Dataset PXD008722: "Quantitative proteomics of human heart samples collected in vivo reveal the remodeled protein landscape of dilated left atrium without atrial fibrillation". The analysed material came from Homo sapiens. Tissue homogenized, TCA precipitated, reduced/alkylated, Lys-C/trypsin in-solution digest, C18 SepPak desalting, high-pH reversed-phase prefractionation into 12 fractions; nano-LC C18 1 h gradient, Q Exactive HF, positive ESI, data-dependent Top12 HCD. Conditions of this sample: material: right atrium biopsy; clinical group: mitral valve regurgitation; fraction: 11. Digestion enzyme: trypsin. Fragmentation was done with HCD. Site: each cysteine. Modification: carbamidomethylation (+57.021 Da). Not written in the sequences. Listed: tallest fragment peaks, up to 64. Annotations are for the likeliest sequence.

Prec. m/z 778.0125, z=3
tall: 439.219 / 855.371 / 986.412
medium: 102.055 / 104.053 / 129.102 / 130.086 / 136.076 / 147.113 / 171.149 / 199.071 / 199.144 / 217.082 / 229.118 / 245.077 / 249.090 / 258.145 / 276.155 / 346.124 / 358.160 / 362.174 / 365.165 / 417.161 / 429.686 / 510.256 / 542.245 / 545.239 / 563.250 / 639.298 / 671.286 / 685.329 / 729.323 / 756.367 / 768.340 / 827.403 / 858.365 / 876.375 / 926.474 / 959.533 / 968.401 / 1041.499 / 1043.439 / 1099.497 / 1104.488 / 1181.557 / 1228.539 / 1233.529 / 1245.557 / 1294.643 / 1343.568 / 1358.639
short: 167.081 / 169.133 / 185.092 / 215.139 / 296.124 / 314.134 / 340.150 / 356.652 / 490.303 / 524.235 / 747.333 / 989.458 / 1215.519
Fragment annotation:
- y1 +K, 147.11
- y2 +E, 276.16
- y3 +Y, 439.22
- y4 +A, 510.26
- y5 +E, 639.30
- y6 +E, 768.34
- y7 +S, 855.37
- y8 +M, 986.41
- y9 +L, 1099.50
- y10 +E, 1228.54
- y11 +D, 1343.57
- b2 +M(ox)T, 249.09
- b3 +L, 362.17
- b5 +SN, 563.25
- b7 +PS, 747.33
- b8 +E, 876.38
- b9 +L, 989.46
- b10 +D, 1104.49
- b11 +E, 1233.53
- y1-18, 129.10
- y1-17, 130.09
- y2-18, 258.15
- y8-18, 968.40
- b2-64, 185.09
- b5-18, 545.24
- b7-18, 729.32
- b8-18, 858.37
- b11-18, 1215.52
- int(SE-18), 199.07
- int(TL), 215.14
- int(SE), 217.08
- int(LD), 229.12
- int(DE), 245.08
- int(PSE-18), 296.12
- int(PSE), 314.13
- int(ELD-18), 340.15
- int(SEE), 346.12
- int(ELD), 358.16
- int(SEEA), 417.16
- int(PSELD), 542.25
- int(PSELDE), 671.29
- imm E, 102.06
- imm M, 104.05
- imm Y, 136.08
Peptide call: M(ox)TLSNPSELDELMSEEAYEK
Certainty: secure
Modified residues: oxidation on M1 | Elemental formula: C97H154N22O40S2 | Theoretical neutral mass: 2331.0134 Da | Precursor error: +1.0 ppm | Matched intensity: 77% | Bonds covered: 16 of 19 | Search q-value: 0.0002 | Protein match: Glycine cleavage system H protein, mitochondrial (GCSH, P23434) | Taxon: Homo sapiens
Likely interfering peptide: VVIGM(ox)DVAASEFFR, charge 2, m/z 778.89; its peaks: b2 199.14, y5 685.33, y6 756.37, y7 827.40, y8 926.47, y9 1041.50, y11 1245.56, y12 1358.64